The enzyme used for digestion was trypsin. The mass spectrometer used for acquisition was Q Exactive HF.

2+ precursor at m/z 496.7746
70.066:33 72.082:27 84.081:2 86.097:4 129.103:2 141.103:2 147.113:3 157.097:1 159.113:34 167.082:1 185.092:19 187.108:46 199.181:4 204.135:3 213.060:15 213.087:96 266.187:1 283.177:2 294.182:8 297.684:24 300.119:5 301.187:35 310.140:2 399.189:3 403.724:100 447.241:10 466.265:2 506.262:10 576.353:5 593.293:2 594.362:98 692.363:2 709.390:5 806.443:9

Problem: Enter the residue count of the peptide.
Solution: Residues: 10.

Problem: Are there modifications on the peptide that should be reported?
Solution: The answer is no.

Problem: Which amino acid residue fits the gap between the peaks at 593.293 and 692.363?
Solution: The difference is 99.070, which corresponds to valine (V), residue mass 99.068.

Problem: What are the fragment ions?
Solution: 147.113 y1, 204.135 y2, 301.187 y3, 594.362 y6, 297.684 y6^2, 709.390 y7, 806.443 y8, 403.724 y8^2, 447.241 y9^2, 187.108 b2, 399.189 b4, 593.293 b6, 692.363 b7, 129.103 y1-H2O, 283.177 y3-H2O, 159.113 a2, 157.097 internal SP-CO, 167.082 internal SP-H2O, 185.092 internal SP, 213.087 internal PD, 294.182 internal PPV, 300.119 internal SPD, 310.140 internal PDP, 506.262 internal PDPPV, 70.066 Imm-P, 72.082 Imm-V, 84.081 Imm-K-NH3

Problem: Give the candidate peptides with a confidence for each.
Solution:
1) VSPDPPVPGK (very high)